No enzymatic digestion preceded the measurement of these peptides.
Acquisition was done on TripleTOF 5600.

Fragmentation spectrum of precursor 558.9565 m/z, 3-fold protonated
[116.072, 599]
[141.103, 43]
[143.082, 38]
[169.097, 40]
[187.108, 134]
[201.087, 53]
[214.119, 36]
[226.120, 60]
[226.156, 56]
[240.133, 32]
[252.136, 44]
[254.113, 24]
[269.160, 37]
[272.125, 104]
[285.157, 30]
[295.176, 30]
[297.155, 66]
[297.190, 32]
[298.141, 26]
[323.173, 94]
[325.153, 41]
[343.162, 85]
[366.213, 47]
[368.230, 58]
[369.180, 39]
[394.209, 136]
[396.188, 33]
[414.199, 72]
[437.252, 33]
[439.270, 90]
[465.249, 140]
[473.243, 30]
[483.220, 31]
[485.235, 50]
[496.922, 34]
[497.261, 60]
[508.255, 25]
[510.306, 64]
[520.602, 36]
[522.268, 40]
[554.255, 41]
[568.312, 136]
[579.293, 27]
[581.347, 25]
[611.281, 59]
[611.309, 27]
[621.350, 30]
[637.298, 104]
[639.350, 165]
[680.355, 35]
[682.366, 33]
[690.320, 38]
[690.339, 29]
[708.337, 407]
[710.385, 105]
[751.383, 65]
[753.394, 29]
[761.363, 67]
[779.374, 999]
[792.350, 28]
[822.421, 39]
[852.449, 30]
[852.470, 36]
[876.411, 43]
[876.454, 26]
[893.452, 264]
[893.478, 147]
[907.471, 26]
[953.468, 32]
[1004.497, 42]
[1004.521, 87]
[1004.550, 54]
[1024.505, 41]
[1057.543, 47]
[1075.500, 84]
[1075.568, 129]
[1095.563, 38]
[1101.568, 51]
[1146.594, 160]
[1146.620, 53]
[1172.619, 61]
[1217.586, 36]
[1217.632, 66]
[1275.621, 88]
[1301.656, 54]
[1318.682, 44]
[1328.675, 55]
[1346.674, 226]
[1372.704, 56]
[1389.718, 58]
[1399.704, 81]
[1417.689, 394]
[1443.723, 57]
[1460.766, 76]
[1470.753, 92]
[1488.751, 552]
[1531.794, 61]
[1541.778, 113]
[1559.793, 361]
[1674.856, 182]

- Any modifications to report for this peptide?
  No.

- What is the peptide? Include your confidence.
  APGPAAGGEAPKAAEAAAAP
ID confidence: secure

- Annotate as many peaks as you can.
  116.072 y1
141.103 a2
143.082 int(AA)
169.097 b2
187.108 y2
201.087 int(EA)
214.119 int(AAA)
226.120 b3
226.156 int(PK)
240.133 y3-H2O
252.136 int(PGP)
254.113 int(AAE-H2O)
272.125 int(AAE)
285.157 int(AAAA)
295.176 a4
297.155 int(GPAA)
298.141 int(EAP)
323.173 b4
343.162 int(AAEA)
366.213 a5
368.230 int(APKA)
394.209 b5
437.252 a6
465.249 b6
483.220 int(PAAGGE)
522.268 b7
568.312 int(PKAAEA)
579.293 b8
690.320 b9-H2O
708.337 b9
761.363 b10-H2O
779.374 b10
876.411 b11
1004.521 b12
1057.543 b13-H2O
1075.568 b13
1146.594 b14
1275.621 b15
1318.682 a16
1328.675 b16-H2O
1346.674 b16
1389.718 a17
1399.704 b17-H2O
1417.689 b17
1460.766 a18
1470.753 b18-H2O
1488.751 b18
1531.794 a19
1541.778 b19-H2O
1559.793 b19
1674.856 prec

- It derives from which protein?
  Brain acid soluble protein 1 (BASP1, P80723), residues 110 to 129.

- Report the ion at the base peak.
  The peak at m/z 779.374 is assigned to b10, which represents the first 10 residues (APGPAAGGEA), charge 1+.

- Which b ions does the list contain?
  b2, b3, b4, b5, b6, b7, b8, b9, b10, b11, b12, b13, b14, b15, b16, b17, b18 and b19.

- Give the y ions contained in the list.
  y1 and y2.